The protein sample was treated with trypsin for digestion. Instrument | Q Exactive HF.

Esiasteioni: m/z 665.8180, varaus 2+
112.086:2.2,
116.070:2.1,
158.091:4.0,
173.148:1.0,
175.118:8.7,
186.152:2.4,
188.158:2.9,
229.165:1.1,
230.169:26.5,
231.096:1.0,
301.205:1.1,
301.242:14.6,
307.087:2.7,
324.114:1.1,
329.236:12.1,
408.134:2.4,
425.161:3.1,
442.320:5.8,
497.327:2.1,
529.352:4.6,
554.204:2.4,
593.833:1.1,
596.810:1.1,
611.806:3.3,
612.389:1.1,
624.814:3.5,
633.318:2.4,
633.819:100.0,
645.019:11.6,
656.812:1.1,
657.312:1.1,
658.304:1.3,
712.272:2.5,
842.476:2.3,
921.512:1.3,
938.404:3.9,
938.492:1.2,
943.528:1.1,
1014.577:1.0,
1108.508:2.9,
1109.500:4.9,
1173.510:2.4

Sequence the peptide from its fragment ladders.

The precursor appears at m/z 665.8180 with charge 2+; its neutral mass is 1329.621 Da.

y series, read from the C-terminus, starting from water plus a proton (19.018):
y1 175.118: +156.100 = R
y2 324.114: +148.996 = C(+45.99)
y3 425.161: +101.047 = T
y4 554.204: +129.043 = E
Remaining mass between the last y ion and MH+: 776.42 = a stretch that the mass alone does not identify

Stepping through the b ions from the N-terminus, beginning from a proton (1.007):
b1 329.236: +328.229 = V with the terminal +229.16
b2 442.320: +113.084 = L/I
b3 529.352: +87.032 = S

Joining the ladders at b 529.352 and y 554.204: 248.08 = tentatively C(+45.99) + V, or M(+15.99) + T, order unknown

Putting the steps together: [TMT6plex]-VLS<gap 248.08>ETC[Methylthio]R. This is not a full sequence. L is written for L/I.

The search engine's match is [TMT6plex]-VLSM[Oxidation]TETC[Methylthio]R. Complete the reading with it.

248.08 Da is M[Oxidation]T, whose residues add up to 248.083.
The peptide's calculated mass is 1329.629 Da.

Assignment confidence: near certain, 99%
Fragment annotation: 175.118: y1, 324.114: y2, 425.161: y3, 554.204: y4, 329.236: b1, 442.320: b2, 529.352: b3, 158.091: y1-NH3, 307.087: y2-NH3, 408.134: y3-NH3, 938.404: y8-CH4SO, 612.389: b4-CH4SO, 842.476: b6-CH4SO, 943.528: b7-CH4SO, 301.242: a1, 633.819: p-CH4SO(2+), 656.812: p-H2O(2+), 112.086: imm R-NH3, 230.169: intact tag, 657.312: p-H2O(2+) isotope